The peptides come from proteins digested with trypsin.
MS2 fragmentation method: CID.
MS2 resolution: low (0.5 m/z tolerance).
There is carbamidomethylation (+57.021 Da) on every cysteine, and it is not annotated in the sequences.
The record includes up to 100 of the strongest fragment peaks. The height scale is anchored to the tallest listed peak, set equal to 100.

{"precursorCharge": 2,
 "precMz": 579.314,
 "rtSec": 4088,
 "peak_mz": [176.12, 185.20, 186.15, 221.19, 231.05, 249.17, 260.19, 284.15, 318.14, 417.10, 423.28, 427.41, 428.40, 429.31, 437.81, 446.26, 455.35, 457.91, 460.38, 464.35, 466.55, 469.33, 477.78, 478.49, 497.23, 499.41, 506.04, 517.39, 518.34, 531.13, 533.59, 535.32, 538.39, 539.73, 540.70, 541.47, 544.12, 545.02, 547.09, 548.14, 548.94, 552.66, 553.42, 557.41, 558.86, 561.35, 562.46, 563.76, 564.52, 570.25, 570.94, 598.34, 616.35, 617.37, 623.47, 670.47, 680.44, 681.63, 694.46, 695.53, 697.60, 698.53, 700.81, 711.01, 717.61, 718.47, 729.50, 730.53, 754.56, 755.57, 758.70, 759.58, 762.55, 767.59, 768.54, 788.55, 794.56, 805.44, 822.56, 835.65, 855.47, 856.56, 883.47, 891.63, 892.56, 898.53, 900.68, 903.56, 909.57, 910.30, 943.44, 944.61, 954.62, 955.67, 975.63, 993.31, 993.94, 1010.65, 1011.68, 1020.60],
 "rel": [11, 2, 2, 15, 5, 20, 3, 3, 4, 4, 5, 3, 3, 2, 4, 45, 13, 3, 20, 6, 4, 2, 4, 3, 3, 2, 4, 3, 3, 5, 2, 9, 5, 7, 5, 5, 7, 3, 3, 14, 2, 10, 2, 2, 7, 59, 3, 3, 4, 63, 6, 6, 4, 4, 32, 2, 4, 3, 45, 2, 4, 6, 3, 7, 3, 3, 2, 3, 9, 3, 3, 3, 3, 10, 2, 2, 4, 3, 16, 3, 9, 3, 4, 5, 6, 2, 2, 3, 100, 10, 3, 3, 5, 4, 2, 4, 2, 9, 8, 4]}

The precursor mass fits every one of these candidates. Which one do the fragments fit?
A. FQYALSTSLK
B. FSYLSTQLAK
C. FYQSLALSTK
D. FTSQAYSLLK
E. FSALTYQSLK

The peptide is FTSQAYSLLK (D).

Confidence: 99%
Peak labels:
- y2, 260.19
- y4, 460.38
- y5, 623.47
- y6, 694.46
- y7, 822.56
- y8, 909.57
- y8(2+), 455.35
- y9, 1010.65
- b2, 249.17
- b4, 464.35
- b5, 535.32
- b8, 898.53
- y8-17, 892.56
- b3-18, 318.14
- b4-18, 446.26
- b5-18, 517.39
- b6-18, 680.44
- a2, 221.19
- precursor-18(2+), 570.25
- y6 isotope, 695.53